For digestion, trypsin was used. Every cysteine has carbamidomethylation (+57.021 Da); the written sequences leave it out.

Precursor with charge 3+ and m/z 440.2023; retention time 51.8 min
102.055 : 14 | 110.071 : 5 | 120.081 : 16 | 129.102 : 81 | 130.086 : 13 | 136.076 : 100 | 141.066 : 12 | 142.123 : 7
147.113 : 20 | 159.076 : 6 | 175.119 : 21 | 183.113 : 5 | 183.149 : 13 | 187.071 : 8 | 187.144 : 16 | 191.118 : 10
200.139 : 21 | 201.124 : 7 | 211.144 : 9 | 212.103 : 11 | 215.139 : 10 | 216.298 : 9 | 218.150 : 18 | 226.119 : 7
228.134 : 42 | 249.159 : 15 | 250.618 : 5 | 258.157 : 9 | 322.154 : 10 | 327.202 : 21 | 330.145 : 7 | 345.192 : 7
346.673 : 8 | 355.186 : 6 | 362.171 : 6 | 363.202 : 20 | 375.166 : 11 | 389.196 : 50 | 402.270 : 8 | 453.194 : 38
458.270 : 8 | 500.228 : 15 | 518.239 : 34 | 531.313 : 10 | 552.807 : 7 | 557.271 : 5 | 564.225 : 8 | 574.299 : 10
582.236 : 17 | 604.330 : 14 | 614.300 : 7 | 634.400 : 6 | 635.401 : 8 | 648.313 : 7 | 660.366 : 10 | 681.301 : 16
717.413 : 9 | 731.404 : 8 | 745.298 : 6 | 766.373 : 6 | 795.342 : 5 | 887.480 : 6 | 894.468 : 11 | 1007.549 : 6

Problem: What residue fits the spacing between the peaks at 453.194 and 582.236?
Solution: Taking the difference yields 129.042, in agreement with glutamate (E), residue mass 129.043.

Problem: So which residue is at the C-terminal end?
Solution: R (arginine).

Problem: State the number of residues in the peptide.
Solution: Peptide length = 10 residues.

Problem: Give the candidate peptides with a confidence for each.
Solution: AKYPNYEMM(+15.99)R
Reliability: 95%
Lower-ranked matches: AKYPNYEM(+15.99)MR (5%)
The fragments leave the site open.

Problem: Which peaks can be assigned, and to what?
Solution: y1 (175.119); y2 (322.154); y3 (453.194); y4 (582.236); y5 (745.298); b2 (200.139); b3 (363.202); b5 (574.299); y2-CH4SO (258.157); y3-CH4SO (389.196); y4-CH4SO (518.239); y4-H2O (564.225); y5-CH4SO (681.301); y6-CH4SO (795.342); b2-NH3 (183.113); b3-H2O (345.192); b5-NH3 (557.271); int(YPN) (375.166); immonium E (102.055); immonium Y (136.076)

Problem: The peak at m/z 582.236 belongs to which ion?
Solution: m/z 582.236 is y4: the last 4 residues (EMMR), charge 1+.

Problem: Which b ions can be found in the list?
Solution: b2, b3 and b5.

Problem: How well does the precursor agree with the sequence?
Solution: The deviation from the calculated m/z of 440.2021 is +0.4 ppm.

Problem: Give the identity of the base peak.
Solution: The ion immonium Y gives the peak at m/z 136.076; it corresponds to the immonium ion of tyrosine.